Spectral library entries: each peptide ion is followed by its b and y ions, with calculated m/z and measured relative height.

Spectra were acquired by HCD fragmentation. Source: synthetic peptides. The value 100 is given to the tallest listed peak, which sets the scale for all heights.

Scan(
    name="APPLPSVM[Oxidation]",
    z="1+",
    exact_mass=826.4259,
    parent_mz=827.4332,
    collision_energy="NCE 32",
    mz=[166.053,169.097,265.122,266.150,352.154,379.234,449.206,476.287,562.291,563.319,659.343,662.387],
    relInt=[7.0,11.0,11.0,25.0,4.0,17.0,100.0,10.0,3.0,3.0,20.0,5.0],
    assignment=["y_1","b_2","y_2","b_3","y_3","b_4","y_4","b_5","y_5","b_6","y_6","b_7"]
)

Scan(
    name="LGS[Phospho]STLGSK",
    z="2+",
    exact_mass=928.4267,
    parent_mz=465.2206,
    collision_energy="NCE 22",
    mz=[147.113,171.113,234.145,291.166,338.111,404.250,505.298,592.330,759.328,816.350],
    relInt=[22.0,36.0,7.0,29.0,14.0,11.0,12.0,24.0,45.0,100.0],
    assignment=["y_1","b_2","y_2","y_3","b_3","y_4","y_5","y_6","y_7","y_8"]
)

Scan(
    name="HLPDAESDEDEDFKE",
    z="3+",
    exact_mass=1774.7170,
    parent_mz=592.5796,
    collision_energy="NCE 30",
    mz=[148.060,251.150,267.637,276.155,332.158,375.674,423.224,456.185,463.230,534.267,538.251,663.310,667.293,750.342,782.320,865.369,911.363,994.411,1026.390,1113.422,1353.508],
    relInt=[25.0,100.0,6.0,53.0,9.0,6.0,38.0,3.0,43.0,96.0,30.0,67.0,21.0,13.0,54.0,26.0,24.0,5.0,18.0,21.0,7.0],
    assignment=["y_1","b_2","b_5 2+","y_2","b_6 2+","b_7 2+","y_3","y_7 2+","b_4","b_5","y_4","b_6","y_5","b_7","y_6","b_8","y_7","b_9","y_8","y_9","b_12"]
)

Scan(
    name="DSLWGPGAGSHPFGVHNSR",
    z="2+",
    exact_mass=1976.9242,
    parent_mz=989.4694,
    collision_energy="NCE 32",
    mz=[175.119,203.066,262.151,316.150,376.194,502.230,513.253,525.765,559.251,597.792,612.321,633.310,661.821,669.343,710.347,738.858,784.362,816.411,831.898,888.440,913.464,931.956,1050.523,1065.475,1137.555,1194.576,1265.613,1322.635,1366.617,1419.688,1465.686,1476.709,1602.745,1662.788],
    relInt=[5.0,4.0,5.0,6.0,9.0,5.0,20.0,3.0,7.0,3.0,5.0,5.0,4.0,13.0,42.0,44.0,2.0,6.0,20.0,3.0,100.0,5.0,19.0,7.0,8.0,28.0,7.0,7.0,2.0,26.0,2.0,36.0,1.0,4.0],
    assignment=["y_1","b_2","y_2","b_3","y_3","b_4","y_4","y_9 2+","b_5","y_11 2+","y_5","y_12 2+","y_13 2+","y_6","y_14 2+","y_15 2+","b_8","y_7","y_16 2+","y_17 2+","y_8","y_18 2+","y_9","b_11","y_10","y_11","y_12","y_13","b_14","y_14","b_15","y_15","b_16","y_16"]
)

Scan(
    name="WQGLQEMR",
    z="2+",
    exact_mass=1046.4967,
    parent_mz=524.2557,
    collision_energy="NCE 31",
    mz=[175.119,306.159,315.145,372.167,431.216,435.202,563.261,676.345,733.366,861.425],
    relInt=[7.0,12.0,10.0,3.0,2.0,6.0,11.0,6.0,100.0,24.0],
    assignment=["y_1","y_2","b_2","b_3","y_7 2+","y_3","y_4","y_5","y_6","y_7"]
)

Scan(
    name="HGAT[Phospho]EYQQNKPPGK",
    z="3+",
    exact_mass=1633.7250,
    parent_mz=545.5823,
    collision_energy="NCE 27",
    mz=[147.113,195.088,204.134,263.671,266.125,301.187,320.692,370.126,384.722,398.240,434.155,447.139,448.751,498.185,526.335,530.283,555.206,576.181,594.804,640.378,667.780,716.306,739.245,744.817,749.340,768.436,867.303,896.495,995.362,1109.405,1237.500],
    relInt=[13.0,9.0,10.0,2.0,8.0,17.0,5.0,8.0,10.0,100.0,8.0,4.0,14.0,4.0,24.0,13.0,3.0,39.0,13.0,51.0,8.0,3.0,49.0,7.0,23.0,43.0,29.0,8.0,10.0,6.0,3.0],
    assignment=["y_1","b_2","y_2","y_5 2+","b_3","y_3","y_6 2+","b_6 2+","y_7 2+","y_4","b_7 2+","b_4","y_8 2+","b_8 2+","y_5","y_9 2+","b_9 2+","b_5","y_10 2+","y_6","b_11 2+","b_12 2+","b_6","b_13 2+","y_13 2+","y_7","b_7","y_8","b_8","b_9","b_10"]
)

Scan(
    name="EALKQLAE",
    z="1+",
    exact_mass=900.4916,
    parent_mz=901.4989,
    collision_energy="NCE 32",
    mz=[201.087,314.171,442.266,570.325,588.335,683.409,754.446],
    relInt=[37.0,22.0,20.0,100.0,29.0,49.0,35.0],
    assignment=["b_2","b_3","b_4","b_5","y_5","b_6","b_7"]
)

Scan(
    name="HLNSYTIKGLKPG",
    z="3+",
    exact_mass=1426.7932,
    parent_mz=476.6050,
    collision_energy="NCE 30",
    mz=[173.092,251.150,300.197,301.187,356.739,358.672,452.225,471.293,507.772,564.314,589.332,599.388,628.362,645.874,712.472,716.336,813.519,829.420],
    relInt=[100.0,33.0,16.0,7.0,5.0,5.0,13.0,29.0,11.0,6.0,10.0,29.0,21.0,7.0,6.0,26.0,6.0,9.0],
    assignment=["y_2","b_2","y_6 2+","y_3","y_7 2+","b_6 2+","b_4","y_5","b_9 2+","b_10 2+","y_11 2+","y_6","b_11 2+","y_12 2+","y_7","b_6","y_8","b_7"]
)

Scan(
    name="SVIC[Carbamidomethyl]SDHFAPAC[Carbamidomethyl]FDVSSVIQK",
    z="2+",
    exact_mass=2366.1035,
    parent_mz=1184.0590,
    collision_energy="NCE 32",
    mz=[147.113,187.108,275.171,300.192,388.255,487.324,574.356,661.388,662.281,673.287,746.821,760.456,799.340,804.334,853.422,853.869,897.385,946.409,1017.446,1034.467,1091.009,1185.536,1345.566,1350.672,1421.709,1568.778,1607.662],
    relInt=[10.0,16.0,24.0,10.0,29.0,8.0,9.0,15.0,9.0,9.0,7.0,11.0,28.0,19.0,7.0,8.0,10.0,44.0,100.0,7.0,5.0,10.0,10.0,39.0,20.0,13.0,15.0],
    assignment=["y_1","b_2","y_2","b_3","y_3","y_4","y_5","y_6","b_6","b_12 2+","b_13 2+","y_7","b_7","b_14 2+","y_15 2+","b_15 2+","b_16 2+","b_8","b_9","y_18 2+","y_19 2+","b_11","b_12","y_12","y_13","y_14","b_14"]
)